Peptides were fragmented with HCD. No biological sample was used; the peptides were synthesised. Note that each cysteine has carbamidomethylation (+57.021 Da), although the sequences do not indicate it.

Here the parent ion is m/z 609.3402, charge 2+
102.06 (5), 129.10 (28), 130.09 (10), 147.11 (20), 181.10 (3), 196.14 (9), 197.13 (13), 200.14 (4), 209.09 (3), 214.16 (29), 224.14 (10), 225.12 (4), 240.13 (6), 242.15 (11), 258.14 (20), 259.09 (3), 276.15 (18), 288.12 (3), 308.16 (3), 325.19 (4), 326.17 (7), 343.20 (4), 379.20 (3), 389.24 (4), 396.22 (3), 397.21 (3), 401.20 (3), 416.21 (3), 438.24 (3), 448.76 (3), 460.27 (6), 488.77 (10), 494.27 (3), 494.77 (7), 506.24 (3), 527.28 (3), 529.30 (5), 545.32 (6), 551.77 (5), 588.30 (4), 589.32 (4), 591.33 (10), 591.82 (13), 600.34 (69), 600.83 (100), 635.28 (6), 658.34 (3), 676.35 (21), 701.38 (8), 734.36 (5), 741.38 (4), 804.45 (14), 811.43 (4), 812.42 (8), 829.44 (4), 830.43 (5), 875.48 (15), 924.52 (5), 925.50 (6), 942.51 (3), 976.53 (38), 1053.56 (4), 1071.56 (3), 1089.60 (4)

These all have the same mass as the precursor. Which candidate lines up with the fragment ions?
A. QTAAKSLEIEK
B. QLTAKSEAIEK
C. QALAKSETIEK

Answer: B
The b and y ion matches total 7 for A, 17 for B and 7 for C.

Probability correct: 0.99
Identified fragments: 102.06 (imm. E), 129.10 (y1-H2O), 130.09 (y1-NH3), 147.11 (y1), 200.14 (internal AK), 214.16 (a2), 224.14 (b2-H2O), 225.12 (b2-NH3), 242.15 (b2), 258.14 (y2-H2O), 276.15 (y2), 288.12 (internal SEA), 325.19 (b3-H2O), 326.17 (b3-NH3), 343.20 (b3), 389.24 (y3), 396.22 (b4-H2O), 397.21 (b4-NH3), 401.20 (internal SEAI), 416.21 (internal AKSE), 438.24 (y8 2+), 460.27 (y4), 488.77 (y9 2+), 527.28 (b10-H2O 2+), 545.32 (y10 2+), 589.32 (y5), 600.34 (precursor-H2O 2+), 600.83 (precursor-NH3 2+), 658.34 (y6-H2O), 676.35 (y6), 741.38 (b7-NH3), 804.45 (y7), 811.43 (b8-H2O), 812.42 (b8-NH3), 829.44 (b8), 875.48 (y8), 924.52 (b9-H2O), 925.50 (b9-NH3), 976.53 (y9), 1053.56 (b10-H2O), 1071.56 (b10), 1089.60 (y10)